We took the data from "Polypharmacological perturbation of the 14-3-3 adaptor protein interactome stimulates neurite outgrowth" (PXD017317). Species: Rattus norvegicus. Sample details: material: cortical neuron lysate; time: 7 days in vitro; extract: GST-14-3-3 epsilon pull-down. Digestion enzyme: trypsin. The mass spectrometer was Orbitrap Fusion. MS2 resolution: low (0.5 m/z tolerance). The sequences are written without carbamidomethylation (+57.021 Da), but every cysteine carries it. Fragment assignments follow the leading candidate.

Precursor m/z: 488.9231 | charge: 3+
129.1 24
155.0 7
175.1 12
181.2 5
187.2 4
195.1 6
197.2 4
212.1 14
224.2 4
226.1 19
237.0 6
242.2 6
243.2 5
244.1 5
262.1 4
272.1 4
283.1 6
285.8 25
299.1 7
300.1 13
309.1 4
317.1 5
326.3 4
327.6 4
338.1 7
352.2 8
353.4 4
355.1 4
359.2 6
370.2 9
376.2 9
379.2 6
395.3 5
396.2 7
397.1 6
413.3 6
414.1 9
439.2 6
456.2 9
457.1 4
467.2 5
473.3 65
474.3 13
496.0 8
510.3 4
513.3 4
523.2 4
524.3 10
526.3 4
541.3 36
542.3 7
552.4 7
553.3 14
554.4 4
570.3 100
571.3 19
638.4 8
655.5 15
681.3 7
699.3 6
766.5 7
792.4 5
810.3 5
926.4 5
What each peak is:
mz,ion
175.1,y1 +R
262.1,y2 +S
376.2,y3 +N
473.3,y4 +P
570.3,y5 +P
285.8,y5++
699.3,y6 +E
414.1,y7++ +Q
242.2,b2 +KL
370.2,b3 +Q
541.3,b6 +GGG
638.4,b7 +P
766.5,b8 +Q
244.1,y2-H2O
359.2,y3-NH3
456.2,y4-NH3
553.3,y5-NH3
681.3,y6-H2O
224.2,b2-H2O
524.3,b6-NH3
474.3,y4 isotope
542.3,b6 isotope
554.4,y5-NH3 isotope
571.3,y5 isotope
Best candidate: KLQGGGPQEPPNSR
ID confidence: 99%
Runners-up: nothing close
PTMs: none
Precursor mass error: -0.4 ppm
Share of listed intensity explained: 59%
Cleavages seen: 10 of 13
Measured neutral mass: 1463.747 Da
Residues whose order the peaks leave open: K1-L2